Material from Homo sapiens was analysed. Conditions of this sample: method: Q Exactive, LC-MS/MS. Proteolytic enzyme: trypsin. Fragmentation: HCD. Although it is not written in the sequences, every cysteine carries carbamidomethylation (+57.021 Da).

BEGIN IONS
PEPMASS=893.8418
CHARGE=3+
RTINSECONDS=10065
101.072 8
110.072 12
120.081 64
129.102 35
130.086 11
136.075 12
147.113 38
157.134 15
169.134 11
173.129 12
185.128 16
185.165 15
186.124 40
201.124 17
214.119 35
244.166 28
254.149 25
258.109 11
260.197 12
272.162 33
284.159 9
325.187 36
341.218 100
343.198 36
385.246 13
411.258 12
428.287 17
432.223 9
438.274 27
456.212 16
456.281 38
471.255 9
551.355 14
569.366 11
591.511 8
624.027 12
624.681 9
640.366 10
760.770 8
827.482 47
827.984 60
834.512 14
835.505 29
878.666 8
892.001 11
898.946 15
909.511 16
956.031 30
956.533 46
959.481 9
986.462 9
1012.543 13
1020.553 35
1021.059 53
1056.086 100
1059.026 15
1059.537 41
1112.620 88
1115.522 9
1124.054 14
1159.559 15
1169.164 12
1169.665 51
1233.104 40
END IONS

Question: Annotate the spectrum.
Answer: imm. Q = 101.072 | y1-H2O = 129.102 | y1-NH3 = 130.086 | y1 = 147.113 | a2 = 157.134 | b2 = 185.128 | y2 = 244.166 | b3-H2O = 254.149 | internal EQ = 258.109 | b3 = 272.162 | internal PVS = 284.159 | b4-H2O = 325.187 | y3 = 341.218 | b4 = 343.198 | internal SALL = 385.246 | a5 = 428.287 | b5-H2O = 438.274 | b5 = 456.281 | y5 = 551.355 | b6 = 569.366 | y15++ = 827.482 | y15++ isotope = 827.984 | y8 = 834.512 | y16++ = 892.001 | y17++ = 956.031 | y17++ isotope = 956.533 | y18++ = 1020.553 | y18++ isotope = 1021.059 | y19++ = 1056.086 | y20++ = 1112.620 | y21++ = 1169.164

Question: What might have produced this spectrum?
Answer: LASALLAEQEPQPERLVPVSPLPPK (confidence 99%)

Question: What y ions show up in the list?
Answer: y1, y2, y3, y5, y8, y15, y16, y17, y18, y19, y20 and y21.

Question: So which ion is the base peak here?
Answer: The ion observed at m/z 341.218 is y3. It represents the last 3 residues (PPK), charge 1+.

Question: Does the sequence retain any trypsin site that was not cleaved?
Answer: Yes, 1; the enzyme did not cut after R15.